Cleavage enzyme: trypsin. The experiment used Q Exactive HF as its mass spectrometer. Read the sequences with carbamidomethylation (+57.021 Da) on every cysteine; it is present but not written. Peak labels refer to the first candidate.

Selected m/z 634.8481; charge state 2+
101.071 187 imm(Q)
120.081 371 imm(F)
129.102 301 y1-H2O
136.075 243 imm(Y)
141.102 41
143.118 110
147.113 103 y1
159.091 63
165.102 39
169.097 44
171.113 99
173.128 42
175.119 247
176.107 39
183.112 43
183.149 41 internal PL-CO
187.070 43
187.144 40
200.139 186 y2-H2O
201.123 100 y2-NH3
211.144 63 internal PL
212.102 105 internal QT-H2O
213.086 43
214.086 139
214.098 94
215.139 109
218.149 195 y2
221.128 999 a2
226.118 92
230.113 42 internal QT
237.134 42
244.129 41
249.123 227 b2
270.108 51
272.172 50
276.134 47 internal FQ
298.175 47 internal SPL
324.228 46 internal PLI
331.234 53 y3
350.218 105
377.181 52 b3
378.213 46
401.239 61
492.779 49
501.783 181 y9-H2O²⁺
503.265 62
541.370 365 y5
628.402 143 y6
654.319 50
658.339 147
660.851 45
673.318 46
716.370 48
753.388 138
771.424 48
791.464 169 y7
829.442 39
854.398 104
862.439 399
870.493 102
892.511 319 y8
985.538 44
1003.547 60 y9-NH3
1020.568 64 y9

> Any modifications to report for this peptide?
No modification to report.

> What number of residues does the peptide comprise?
Number of residues: 11.

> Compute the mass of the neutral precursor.
1267.682 Da, i.e. (m/z − 1.00728) × 2.

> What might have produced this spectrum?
{"TFQTYSPLIAK": 0.99}

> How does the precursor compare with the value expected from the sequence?
That is an error of +0.3 ppm, since the calculated m/z is 634.8479.

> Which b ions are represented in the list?
b2 and b3.

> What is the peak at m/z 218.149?
For m/z 218.149, the assignment is y2: the last 2 residues (AK), charge 1+.